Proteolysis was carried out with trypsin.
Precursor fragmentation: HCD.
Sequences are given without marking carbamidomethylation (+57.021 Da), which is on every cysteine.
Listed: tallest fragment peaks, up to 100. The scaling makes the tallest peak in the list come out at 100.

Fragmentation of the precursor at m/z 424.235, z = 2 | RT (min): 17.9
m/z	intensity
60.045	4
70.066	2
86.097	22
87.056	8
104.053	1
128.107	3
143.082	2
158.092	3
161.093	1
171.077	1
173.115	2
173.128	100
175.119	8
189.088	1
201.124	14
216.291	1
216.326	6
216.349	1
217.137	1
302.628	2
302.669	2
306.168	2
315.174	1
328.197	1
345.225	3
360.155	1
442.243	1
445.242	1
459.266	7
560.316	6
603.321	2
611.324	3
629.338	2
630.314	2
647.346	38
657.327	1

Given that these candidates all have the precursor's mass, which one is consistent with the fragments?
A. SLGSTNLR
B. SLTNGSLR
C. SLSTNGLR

SLSTNGLR, labeled C. How many b and y ions match? 3 for A, 3 for B and 6 for C.

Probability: 0.99
What each peak is: y1 = 175.119, y3 = 345.225, y4 = 459.266, y5 = 560.316, y6 = 647.346, b2 = 201.124, y1-NH3 = 158.092, y3-NH3 = 328.197, y4-NH3 = 442.243, y6-H2O = 629.338, y6-H2O++ = 315.174, a1 = 60.045, a2 = 173.128, int. ST-CO = 161.093, int. ST-H2O = 171.077, int. ST = 189.088, immonium L/I = 86.097, immonium N = 87.056